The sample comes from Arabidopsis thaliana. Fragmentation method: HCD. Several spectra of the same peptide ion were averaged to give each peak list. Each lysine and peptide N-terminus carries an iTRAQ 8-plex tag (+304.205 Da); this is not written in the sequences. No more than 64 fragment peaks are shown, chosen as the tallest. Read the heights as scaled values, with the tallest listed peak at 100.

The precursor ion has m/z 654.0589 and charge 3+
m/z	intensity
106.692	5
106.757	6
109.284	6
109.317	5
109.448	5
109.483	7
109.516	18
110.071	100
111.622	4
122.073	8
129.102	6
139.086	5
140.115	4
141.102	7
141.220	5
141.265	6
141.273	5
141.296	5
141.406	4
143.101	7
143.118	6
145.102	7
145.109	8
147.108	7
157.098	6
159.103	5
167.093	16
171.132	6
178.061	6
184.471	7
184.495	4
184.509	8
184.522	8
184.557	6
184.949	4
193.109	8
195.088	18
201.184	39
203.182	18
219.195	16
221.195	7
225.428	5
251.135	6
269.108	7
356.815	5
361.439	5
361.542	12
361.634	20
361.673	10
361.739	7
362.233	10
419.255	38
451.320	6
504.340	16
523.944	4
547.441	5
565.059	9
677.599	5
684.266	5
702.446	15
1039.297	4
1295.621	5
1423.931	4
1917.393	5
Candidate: GGILGLGGVGHMGVK (fairly high, 90%)
Theoretical neutral mass: 1959.1549 Da
Share of listed intensity explained: 29%
Bonds covered: 4 of 14
Peak labels: immonium H 110.071; b1 362.233; b2 419.255; y1 451.320; a3 504.340; b5 702.446